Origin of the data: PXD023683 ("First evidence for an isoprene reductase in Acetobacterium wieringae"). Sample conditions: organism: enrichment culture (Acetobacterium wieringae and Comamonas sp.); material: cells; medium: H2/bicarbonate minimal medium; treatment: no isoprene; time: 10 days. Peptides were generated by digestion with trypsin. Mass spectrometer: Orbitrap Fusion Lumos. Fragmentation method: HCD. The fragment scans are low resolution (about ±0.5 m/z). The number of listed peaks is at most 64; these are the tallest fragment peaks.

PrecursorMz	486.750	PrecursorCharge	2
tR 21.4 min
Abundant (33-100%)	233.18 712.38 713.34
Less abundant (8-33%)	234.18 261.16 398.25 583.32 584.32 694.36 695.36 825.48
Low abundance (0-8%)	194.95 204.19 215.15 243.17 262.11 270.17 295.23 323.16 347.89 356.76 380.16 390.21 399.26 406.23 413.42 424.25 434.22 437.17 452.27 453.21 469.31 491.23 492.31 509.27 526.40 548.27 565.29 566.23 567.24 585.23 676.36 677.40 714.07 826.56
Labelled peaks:
y8	712.38
a2	233.18
y8 M+1	713.34
y7	583.32
b7-18 or y8-18	694.36
y3 or b2	261.16
y7 M+1	584.32
y9	825.48
y4	398.25
y5-17	452.27
y9^2	413.42
y7-17	566.23
y6	526.40
y6-17	509.27
y5	469.31
y7-18	565.29
y4-18	380.16
y5-17 M+1	453.21
y2	204.19
y4 M+1	399.26
y7-17 M+1	567.24
Proposed sequence: FIEGGAHGGK (firm, 99%)
Calculated monoisotopic mass: 971.4825 Da
Share of listed intensity explained: 83%
Cleavages seen: 7 of 9
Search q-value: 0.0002
Precursor neutral mass: 971.485 Da
Order not fixed by the main ion series: H7-G8, G9-K10